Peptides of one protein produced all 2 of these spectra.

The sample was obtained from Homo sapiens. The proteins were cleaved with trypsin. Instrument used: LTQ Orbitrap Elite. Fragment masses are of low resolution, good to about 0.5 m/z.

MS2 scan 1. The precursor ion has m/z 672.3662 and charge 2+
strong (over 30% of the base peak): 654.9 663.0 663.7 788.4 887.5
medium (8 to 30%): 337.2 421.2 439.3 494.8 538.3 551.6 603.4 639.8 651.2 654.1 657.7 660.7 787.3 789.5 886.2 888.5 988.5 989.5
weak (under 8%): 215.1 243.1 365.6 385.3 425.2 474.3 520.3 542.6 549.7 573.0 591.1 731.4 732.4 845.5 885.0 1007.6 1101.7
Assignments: 337.2: y2 +WK(+4.03), 474.3: y3 +H, 603.4: y4 +E, 731.4: y5 +Q, 788.4: y6 +G, 887.5: y7 +V, 988.5: y8 +T, 494.8: y8++, 1101.7: y9 +L, 551.6: y9++, 243.1: b2 +EL, 1007.6: b9, 439.3: b4-H2O, 538.3: b5-H2O, 215.1: a2, 663.7: parent-H2O++, 789.5: y6 iso1, 888.5: y7 iso1
Assignment: ELLTVGQEHWK(+4.03) (confidence 99%)

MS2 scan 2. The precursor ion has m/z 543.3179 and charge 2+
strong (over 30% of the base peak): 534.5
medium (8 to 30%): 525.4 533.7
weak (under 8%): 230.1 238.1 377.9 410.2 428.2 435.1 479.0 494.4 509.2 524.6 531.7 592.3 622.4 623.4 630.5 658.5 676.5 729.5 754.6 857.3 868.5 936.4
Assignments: 410.2: y4, 509.2: y5 +V, 622.4: y6 +L, 435.1: y8++ +DK(+4.03), 479.0: y9++ +S, 658.5: b6-H2O, 534.5: parent-H2O++, 623.4: y6 iso1
Assignment: ESDK(+4.03)LVATSK(+4.03) (confidence 99%)

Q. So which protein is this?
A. Sorting nexin-9 (SNX9, Q9Y5X1).

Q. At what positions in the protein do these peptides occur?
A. ELLTVGQEHWK (415-425), ESDKLVATSK (519-528).

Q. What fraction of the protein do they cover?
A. The sequence coverage is 21 of 595 residues, equal to 4%.